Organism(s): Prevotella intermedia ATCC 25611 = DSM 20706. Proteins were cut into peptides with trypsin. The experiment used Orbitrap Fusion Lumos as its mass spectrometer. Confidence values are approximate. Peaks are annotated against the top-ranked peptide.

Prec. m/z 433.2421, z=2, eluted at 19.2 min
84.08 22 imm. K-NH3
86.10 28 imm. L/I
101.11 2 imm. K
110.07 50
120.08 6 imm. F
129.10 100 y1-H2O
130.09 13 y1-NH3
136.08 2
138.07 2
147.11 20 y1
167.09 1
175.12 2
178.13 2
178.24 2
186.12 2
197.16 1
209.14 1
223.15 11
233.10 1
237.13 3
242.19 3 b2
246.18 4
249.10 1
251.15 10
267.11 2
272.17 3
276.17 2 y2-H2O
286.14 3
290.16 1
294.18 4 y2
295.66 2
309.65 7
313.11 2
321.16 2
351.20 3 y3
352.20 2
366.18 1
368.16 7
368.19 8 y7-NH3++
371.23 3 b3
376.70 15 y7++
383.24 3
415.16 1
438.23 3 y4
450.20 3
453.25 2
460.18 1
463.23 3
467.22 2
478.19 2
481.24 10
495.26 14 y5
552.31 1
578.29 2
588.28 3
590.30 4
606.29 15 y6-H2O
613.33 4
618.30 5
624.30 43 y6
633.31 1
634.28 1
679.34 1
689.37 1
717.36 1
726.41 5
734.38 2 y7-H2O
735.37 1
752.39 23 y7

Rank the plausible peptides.
* IKEGSGFK 0.99